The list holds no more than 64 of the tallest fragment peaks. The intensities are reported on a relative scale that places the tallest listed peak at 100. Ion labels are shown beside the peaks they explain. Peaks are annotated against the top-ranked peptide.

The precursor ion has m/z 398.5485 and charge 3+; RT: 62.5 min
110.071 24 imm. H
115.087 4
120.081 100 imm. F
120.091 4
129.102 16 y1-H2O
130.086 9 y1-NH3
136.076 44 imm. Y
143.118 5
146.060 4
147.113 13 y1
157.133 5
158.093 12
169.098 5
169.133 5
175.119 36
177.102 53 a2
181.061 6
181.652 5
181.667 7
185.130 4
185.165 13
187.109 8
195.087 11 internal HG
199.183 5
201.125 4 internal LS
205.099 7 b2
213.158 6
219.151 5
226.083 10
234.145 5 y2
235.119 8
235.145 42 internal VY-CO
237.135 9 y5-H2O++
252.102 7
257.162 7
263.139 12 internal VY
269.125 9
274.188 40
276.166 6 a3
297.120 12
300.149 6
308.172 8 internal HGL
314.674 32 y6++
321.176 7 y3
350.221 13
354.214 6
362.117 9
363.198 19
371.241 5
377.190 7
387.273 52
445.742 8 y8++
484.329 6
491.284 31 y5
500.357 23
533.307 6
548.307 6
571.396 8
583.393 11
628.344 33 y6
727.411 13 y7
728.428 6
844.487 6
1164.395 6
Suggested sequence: GFVYVHGLSSK
Est. probability: 0.99
Runners-up: none close
Chemical formula: C56H84N14O15 | Monoisotopic mass: 1192.6241 Da | Bonds covered: 8 of 10 | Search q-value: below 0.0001 | Organism: Mycobacterium tuberculosis | Precursor neutral mass: 1192.624 Da | Order not fixed by the main ion series: G1-F2, G7-L8

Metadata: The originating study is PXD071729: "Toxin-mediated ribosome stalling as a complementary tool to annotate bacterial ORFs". This sample is of Mycobacterium tuberculosis H37Rv origin. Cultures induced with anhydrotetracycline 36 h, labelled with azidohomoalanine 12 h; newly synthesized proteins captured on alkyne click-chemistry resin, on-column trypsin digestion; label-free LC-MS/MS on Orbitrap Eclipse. Digestion of the proteins employed trypsin. The mass spectrometer was Orbitrap Eclipse.